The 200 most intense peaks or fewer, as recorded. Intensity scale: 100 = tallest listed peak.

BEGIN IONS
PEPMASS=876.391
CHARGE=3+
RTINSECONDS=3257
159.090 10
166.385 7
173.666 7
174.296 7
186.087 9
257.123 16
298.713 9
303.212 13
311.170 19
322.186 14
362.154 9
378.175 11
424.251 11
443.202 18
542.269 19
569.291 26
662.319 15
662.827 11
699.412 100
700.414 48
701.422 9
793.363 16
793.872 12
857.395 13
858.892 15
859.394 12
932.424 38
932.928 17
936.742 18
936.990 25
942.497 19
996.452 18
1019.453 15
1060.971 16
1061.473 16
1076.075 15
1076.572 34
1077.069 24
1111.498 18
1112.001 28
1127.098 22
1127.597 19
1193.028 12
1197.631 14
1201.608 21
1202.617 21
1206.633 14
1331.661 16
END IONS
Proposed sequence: AGNYTEQFMFDADNRPAFTEFR - very likely
Calculated monoisotopic mass: 2626.1547 Da
Backbone bonds with an ion: 10 of 21
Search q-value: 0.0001
Residues whose order the peaks leave open: A1-N3, F10-D11, A12-D13, N14-E20, F21-R22
Peaks accounted for: y15 2+ 932.424 | y18 2+ isotope 1112.001 | y9 2+ 569.291 | y16 2+ 996.452 | y18 2+ 1111.498 | y15 2+ isotope 932.928 | y13 2+ 793.363 | y17 2+ isotope 1061.473 | y17 2+ 1060.971 | y14 2+ 858.892 | y11 2+ 662.319 | y2 322.186 | y13 2+ isotope 793.872 | y14 2+ isotope 859.394 | y19 2+ 1193.028
Probable co-eluting peptide: AGQWVADQYASATGPVNIVQLEGTTGADPAIDRK, 4+, precursor 875.69. Ions: b3 257.123 | y2 303.212 | b4 443.202 | b5 542.269 | y6 699.412 | y9 942.497 | b9 1019.453 | y12 1201.608

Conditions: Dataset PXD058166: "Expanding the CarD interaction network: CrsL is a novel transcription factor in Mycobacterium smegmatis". Taxon: Mycolicibacterium smegmatis. Sample conditions: material: cells; genotype: ApeB-FLAG; treatment: anhydrotetracycline induction; dose: 10 ng/mL anhydrotetracycline; time: stationary phase (24 h); medium: Middlebrook 7H9 with 0.2% glycerol and 0.05% Tween 80; extract: anti-FLAG immunoprecipitation eluate. The peptides result from digestion with trypsin. Fragmentation: HCD; instrument: Orbitrap Fusion Lumos.